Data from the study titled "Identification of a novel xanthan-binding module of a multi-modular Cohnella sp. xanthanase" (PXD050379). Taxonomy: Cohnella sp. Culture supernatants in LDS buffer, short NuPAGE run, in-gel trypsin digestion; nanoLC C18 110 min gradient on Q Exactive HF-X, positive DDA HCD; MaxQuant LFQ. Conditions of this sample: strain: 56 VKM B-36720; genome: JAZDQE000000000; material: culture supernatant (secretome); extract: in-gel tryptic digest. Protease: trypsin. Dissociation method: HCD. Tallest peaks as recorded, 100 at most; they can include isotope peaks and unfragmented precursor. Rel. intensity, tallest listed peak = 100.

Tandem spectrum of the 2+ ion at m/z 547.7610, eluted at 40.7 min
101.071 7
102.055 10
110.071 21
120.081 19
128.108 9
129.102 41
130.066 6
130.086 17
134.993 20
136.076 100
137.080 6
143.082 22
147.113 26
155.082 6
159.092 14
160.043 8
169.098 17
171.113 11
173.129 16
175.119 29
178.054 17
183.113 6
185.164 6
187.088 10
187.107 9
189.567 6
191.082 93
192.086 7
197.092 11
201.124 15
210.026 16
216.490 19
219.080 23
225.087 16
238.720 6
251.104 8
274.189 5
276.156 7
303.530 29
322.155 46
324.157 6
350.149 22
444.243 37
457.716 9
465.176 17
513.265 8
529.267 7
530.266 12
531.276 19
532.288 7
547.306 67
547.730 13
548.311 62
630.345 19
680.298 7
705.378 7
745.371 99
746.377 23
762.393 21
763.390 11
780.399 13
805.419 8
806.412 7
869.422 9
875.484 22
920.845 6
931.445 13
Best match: YWDVSPAEK [confident, 99%]
Modified residues: none | Elemental formula: C51H71N11O16 | Calculated monoisotopic mass: 1093.5080 Da | Mass error: -0.5 ppm | Intensity explained: 43% | Cleavages seen: 7 of 8 | Stretches of unproven order: P6-A7
Fragment assignments: 102.055 immonium E, 129.102 y1-H2O, 130.086 y1-NH3, 136.076 immonium Y, 137.080 immonium Y isotope, 147.113 y1, 159.092 immonium W, 169.098 int PA, 187.107 int VS, 276.156 y2, 322.155 a2, 350.149 b2, 444.243 y4, 457.716 y8-NH3++, 465.176 b3, 513.265 y5-H2O, 531.276 y5, 630.345 y6, 745.371 y7, 746.377 y7 isotope, 931.445 y8